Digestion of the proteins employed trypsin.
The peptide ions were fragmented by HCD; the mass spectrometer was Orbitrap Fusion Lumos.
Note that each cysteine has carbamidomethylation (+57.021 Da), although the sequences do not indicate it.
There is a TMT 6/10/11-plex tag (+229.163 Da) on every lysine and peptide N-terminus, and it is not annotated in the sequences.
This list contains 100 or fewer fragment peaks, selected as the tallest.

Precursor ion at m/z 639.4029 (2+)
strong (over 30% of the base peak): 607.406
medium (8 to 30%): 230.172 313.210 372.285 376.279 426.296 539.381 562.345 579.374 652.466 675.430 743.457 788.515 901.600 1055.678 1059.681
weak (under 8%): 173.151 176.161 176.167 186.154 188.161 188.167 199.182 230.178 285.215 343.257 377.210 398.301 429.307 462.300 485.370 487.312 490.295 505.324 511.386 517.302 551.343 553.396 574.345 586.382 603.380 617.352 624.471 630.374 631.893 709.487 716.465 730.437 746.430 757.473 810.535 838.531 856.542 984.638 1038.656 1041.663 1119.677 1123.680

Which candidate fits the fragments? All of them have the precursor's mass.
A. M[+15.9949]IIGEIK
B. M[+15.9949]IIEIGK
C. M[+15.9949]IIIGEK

C, that is, M[+15.9949]IIIGEK.

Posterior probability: 85%
Alternatives: M[+15.9949]ILIGEK (confidence 10%)
Identified fragments, assuming the first: 376.279 is y1; 505.324 is y2; 562.345 is y3; 675.430 is y4; 788.515 is y5; 901.600 is y6; 377.210 is b1; 490.295 is b2; 603.380 is b3; 716.465 is b4; 487.312 is y2-H2O; 426.296 is b2-CH4SO; 539.381 is b3-CH4SO; 652.466 is b4-CH4SO; 709.487 is b5-CH4SO; 838.531 is b6-CH4SO; 462.300 is a2; 607.406 is parent-CH4SO^2; 230.172 is tag ion